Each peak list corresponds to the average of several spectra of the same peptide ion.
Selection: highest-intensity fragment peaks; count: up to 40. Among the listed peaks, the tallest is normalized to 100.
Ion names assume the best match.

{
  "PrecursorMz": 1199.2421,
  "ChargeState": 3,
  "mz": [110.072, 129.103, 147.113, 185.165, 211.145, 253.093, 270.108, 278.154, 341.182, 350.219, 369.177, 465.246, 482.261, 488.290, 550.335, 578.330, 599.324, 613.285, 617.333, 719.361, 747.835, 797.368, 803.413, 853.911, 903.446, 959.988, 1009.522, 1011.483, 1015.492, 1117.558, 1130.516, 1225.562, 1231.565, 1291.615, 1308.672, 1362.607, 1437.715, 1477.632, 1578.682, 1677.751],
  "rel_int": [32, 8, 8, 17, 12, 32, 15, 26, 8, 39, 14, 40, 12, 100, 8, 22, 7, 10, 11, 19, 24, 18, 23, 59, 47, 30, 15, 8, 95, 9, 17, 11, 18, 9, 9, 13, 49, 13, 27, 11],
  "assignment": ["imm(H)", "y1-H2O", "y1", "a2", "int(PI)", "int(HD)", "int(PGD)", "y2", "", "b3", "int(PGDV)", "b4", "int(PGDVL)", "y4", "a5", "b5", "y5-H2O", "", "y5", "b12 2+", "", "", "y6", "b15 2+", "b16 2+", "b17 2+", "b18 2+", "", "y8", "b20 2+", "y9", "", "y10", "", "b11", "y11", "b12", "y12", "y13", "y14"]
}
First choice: VIHDISEMNRIEPGDVLVTDMTDPDWEPIMK
Match confidence: almost certain, 99%
Also possible: nothing close
Mods: none | Molecular formula: C156H247N39O52S3 | Bonds covered: 19 of 30 | Species: Escherichia coli

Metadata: Material from Escherichia coli was analysed. Ions fragmented via HCD.